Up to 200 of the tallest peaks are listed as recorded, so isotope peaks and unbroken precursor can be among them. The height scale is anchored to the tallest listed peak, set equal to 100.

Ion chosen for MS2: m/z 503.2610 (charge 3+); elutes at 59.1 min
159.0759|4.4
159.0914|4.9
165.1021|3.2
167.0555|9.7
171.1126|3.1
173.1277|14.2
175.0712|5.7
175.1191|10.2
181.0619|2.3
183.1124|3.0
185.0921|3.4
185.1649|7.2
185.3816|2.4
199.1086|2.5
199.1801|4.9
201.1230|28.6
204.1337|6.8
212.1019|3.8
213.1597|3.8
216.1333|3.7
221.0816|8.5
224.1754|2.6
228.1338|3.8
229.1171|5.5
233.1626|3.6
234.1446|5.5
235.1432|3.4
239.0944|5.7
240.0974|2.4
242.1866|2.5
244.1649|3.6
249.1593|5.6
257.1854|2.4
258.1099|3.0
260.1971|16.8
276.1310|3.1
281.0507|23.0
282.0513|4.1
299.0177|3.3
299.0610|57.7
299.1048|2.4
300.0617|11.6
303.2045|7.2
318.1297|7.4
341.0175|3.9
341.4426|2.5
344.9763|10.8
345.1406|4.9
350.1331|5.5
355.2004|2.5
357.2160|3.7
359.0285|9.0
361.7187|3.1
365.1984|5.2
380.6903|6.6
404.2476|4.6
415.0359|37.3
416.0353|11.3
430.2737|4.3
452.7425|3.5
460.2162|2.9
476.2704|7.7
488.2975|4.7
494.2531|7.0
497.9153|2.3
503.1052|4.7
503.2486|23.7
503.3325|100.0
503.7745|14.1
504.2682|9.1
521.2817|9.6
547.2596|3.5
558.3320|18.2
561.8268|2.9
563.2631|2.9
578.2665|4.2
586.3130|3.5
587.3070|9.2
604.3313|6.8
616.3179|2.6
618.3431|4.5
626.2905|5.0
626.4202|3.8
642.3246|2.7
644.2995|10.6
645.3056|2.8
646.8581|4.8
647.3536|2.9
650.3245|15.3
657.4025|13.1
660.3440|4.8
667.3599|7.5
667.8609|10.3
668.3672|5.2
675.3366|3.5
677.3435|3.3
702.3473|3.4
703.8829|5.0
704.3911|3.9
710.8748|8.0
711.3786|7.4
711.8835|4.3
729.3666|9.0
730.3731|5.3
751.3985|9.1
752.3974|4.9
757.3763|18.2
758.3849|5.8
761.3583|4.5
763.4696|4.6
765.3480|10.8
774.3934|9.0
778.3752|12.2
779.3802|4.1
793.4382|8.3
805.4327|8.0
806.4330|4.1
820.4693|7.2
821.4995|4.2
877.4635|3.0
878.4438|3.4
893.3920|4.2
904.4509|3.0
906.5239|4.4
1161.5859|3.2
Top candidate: SSERPSLFQTDLK
Match confidence: confident, 99%
Next best: none in contention
Modifications: none
Molecular formula: C65H106N18O23
Explained intensity: 17%
Bond coverage: 8 of 12
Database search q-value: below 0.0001
Measured neutral mass: 1506.761 Da
Order not shown by the fragments: E3-R4, P5-S6, T10-D11, L12-K13
What each peak is:
b2	175.0712
y2-H2O	242.1866
y2	260.1971
y3-H2O	357.2160
b4	460.2162
y4	476.2704
y5-H2O	586.3130
y5-NH3	587.3070
y5	604.3313
b6-H2O	626.2905
b6	644.2995
b6 M+1	645.3056
y11^2	667.3599
y11^2 M+1	667.8609
y11^2 M+2	668.3672
y12^2	710.8748
y12^2 M+1	711.3786
y12^2 M+2	711.8835
y6	751.3985
y6 M+1	752.3974
b7	757.3763
b7 M+1	758.3849
b8	904.4509

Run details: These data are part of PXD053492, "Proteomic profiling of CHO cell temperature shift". organism=Cricetulus griseus. The study asks how lowering culture temperature changes the proteome of a monoclonal antibody-producing CHO-K1 cell line. Shake-flask cultures were grown at 37 °C, and after 48 h some flasks were shifted to 31 °C while the others stayed at 37 °C. Cells were sampled for label-free LC-MS/MS proteomics. Experimental condition: strain: CHO-K1 (monoclonal antibody producing); material: cells; medium: SFM-II; treatment: 37 °C (no shift). Protease used: trypsin. Acquisition: HCD on Orbitrap Eclipse.